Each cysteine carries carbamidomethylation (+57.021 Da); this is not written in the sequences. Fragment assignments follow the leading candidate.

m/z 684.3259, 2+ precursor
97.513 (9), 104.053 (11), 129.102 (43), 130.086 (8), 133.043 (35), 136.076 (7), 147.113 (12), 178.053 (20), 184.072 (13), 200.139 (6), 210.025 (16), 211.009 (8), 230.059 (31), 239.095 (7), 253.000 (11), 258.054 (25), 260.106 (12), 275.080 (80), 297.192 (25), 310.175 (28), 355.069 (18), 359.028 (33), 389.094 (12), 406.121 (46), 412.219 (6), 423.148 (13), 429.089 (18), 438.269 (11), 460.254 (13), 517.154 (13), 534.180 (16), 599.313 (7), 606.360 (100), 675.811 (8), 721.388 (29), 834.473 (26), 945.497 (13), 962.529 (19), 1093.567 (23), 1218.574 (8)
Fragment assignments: 104.053: imm. M, 129.102: y1-H2O, 130.086: y1-NH3, 133.043: a1, 136.076: imm. Y, 147.113: y1, 200.139: int. AK, 258.054: b2-NH3, 260.106: int. MQ, 275.080: b2, 297.192: int. PAK, 310.175: y2, 389.094: b3-NH3, 406.121: b3, 412.219: int. DPAK, 438.269: y3, 460.254: int. PAKY, 517.154: b4-NH3, 534.180: b4, 606.360: y5, 675.811: p-NH3 2+, 721.388: y6, 834.473: y7, 945.497: y8-NH3, 962.529: y8, 1093.567: y9
Putative IDs:
1. CNMQIDPAKYK (confidence 99%)
Elemental formula: C58H94N16O18S2 | Calculated mass: 1366.6373 Da | Precursor error: -0.1 ppm | Bonds covered: 8 of 10

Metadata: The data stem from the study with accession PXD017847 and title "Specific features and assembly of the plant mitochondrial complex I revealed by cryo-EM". The analysed material came from Brassica oleracea var. botrytis. Structural study of plant mitochondrial complex I from cauliflower by cryo-electron microscopy, including the carbonic anhydrase domain and an assembly intermediate bound to GLDH. Shotgun proteomics of the purified complex I fraction was used to confirm its protein composition; a single run was deposited. Recorded on Q Exactive.